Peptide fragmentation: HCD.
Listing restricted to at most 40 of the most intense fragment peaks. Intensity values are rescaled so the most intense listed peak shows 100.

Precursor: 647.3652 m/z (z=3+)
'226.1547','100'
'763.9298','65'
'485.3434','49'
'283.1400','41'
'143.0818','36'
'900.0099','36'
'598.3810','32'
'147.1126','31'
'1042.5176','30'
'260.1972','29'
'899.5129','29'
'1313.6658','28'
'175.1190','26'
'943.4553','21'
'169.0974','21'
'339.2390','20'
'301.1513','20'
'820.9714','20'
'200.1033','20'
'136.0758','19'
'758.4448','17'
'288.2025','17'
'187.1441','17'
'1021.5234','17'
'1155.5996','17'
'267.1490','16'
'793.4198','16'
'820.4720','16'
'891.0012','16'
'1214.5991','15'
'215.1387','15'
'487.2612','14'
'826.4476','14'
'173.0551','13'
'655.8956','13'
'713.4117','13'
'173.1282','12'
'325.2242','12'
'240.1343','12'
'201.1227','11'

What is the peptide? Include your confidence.
1) [Carbamyl]-VGTITDDVRVQEVPKLK (99%)

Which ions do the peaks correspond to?
mz,ion
143.0818,b1
147.1126,y1
187.1441,TI-CO internal
200.1033,b2
215.1387,TI internal
226.1547,PK internal
260.1972,y2
283.1400,b3-H2O
301.1513,b3
325.2242,VPK internal
339.2390,PKL internal
485.3434,y4
598.3810,y10++
655.8956,y11++
713.4117,y12++
763.9298,y13++
820.4720,y14++
820.9714,y14++ iso1
891.0012,y16-NH3++
899.5129,y16++
900.0099,y16++ iso1

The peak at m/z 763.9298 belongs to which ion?
m/z 763.9298 corresponds to y13++, i.e. the last 13 residues (TDDVRVQEVPKLK), charge 2+.

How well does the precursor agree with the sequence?
The calculated value is m/z 647.3652, and the resulting error is 0.0 ppm.